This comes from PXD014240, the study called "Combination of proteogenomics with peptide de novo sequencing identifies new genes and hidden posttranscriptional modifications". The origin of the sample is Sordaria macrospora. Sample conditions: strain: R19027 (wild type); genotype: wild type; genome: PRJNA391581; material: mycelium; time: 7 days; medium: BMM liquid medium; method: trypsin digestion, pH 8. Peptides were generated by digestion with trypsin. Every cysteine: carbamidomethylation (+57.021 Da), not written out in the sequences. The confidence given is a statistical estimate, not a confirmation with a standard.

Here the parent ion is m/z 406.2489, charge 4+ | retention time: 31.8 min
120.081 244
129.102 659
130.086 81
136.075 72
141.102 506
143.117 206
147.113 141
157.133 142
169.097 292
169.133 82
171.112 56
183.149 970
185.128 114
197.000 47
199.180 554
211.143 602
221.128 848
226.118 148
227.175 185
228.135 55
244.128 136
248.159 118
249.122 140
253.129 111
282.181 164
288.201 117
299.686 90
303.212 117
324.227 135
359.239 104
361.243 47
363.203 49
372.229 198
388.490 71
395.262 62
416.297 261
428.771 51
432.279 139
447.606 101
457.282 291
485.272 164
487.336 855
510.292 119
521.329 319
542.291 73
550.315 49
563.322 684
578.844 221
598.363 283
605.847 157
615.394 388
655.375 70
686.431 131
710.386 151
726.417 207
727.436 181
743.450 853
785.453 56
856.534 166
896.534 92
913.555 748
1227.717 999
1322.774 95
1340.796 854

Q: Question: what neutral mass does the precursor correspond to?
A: 1620.966 Da = 4 × (m/z − 1.00728).

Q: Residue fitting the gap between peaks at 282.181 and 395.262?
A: The two peaks differ by 113.081; this matches leucine or isoleucine (L/I), residue mass 113.084.

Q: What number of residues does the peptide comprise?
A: 16 amino acid residues.

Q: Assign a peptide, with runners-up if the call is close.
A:
- APLLADKGLGAQALRK [near certain]

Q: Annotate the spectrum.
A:
- 1227.717: y12
- 183.149: internal PL-CO
- 487.336: y4
- 1340.796: y13
- 743.450: y7
- 913.555: y9
- 563.322: b6-H2O
- 129.102: y1-H2O
- 211.143: internal PL
- 199.180: internal LL-CO
- 141.102: a2
- 615.394: y5
- 521.329: y10(2+)
- 169.097: b2
- 457.282: y9(2+)
- 598.363: y5-NH3
- 416.297: y3
- 578.844: y11(2+)
- 726.417: y7-NH3
- 143.117: internal GL-CO
- 372.229: y7(2+)
- 227.175: internal LL
- 856.534: y8
- 282.181: b3
- 605.847: y12-NH3(2+)
- 157.133: internal LA-CO
- 147.113: y1
- 244.128: internal DK
- 324.227: internal PLL
- 686.431: y6
- 510.292: internal PLLAD
- 303.212: y2
- 185.128: internal LA
- 447.606: y13(3+)
- 1322.774: y13-H2O
- 896.534: y9-NH3
- 299.686: y5-NH3(2+)
- 130.086: y1-NH3
- 388.490: y15(4+)
- 395.262: b4
- 171.112: internal GL
- 228.135: internal GLG
- 428.771: y8(2+)